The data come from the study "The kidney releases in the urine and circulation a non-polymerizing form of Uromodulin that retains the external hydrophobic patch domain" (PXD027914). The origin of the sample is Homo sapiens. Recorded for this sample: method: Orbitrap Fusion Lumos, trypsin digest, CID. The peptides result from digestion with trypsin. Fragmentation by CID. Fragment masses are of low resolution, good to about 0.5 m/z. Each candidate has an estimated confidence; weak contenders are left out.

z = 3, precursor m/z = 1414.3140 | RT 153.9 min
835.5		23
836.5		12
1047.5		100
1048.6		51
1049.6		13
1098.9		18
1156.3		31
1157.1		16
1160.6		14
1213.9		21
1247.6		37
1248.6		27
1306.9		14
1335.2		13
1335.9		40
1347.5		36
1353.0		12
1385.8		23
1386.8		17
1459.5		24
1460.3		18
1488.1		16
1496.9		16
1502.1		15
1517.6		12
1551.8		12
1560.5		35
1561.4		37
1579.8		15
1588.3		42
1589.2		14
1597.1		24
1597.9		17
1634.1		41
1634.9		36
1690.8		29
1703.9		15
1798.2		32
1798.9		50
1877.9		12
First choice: SLGSGGSVSQLFSNFTGSVDDRGTC(cam)Q(deam)C(cam)SVSLPDTTFPVDR isolated at M+2
Est. probability: 0.55
Could also be: SLGSGGSVSQLFSN(deam)FTGSVDDRGTC(cam)QC(cam)SVSLPDTTFPVDR isolated at M+2 (0.35)
Species: Homo sapiens
Annotation, taking the likeliest candidate:
835.5		23 y7
836.5		12 y7 M+1
1047.5		100 y9
1048.6		51 y9 M+1
1049.6		13 unassigned
1098.9		18 unassigned
1156.3		31 y20++
1157.1		16 unassigned
1160.6		14 y10
1213.9		21 y21++
1247.6		37 y11
1248.6		27 y11 M+1
1306.9		14 y23++
1335.2		13 unassigned
1335.9		40 y24++
1347.5		36 unassigned
1353.0		12 unassigned
1385.8		23 unassigned
1386.8		17 unassigned
1459.5		24 y26++
1460.3		18 unassigned
1488.1		16 b29-NH3++ or b29-H2O++
1496.9		16 b29++
1502.1		15 unassigned
1517.6		12 unassigned
1551.8		12 unassigned
1560.5		35 y28++
1561.4		37 unassigned
1579.8		15 unassigned
1588.3		42 unassigned
1589.2		14 unassigned
1597.1		24 b31++
1597.9		17 unassigned
1634.1		41 y29++
1634.9		36 unassigned
1690.8		29 unassigned
1703.9		15 unassigned
1798.2		32 y32++
1798.9		50 unassigned
1877.9		12 unassigned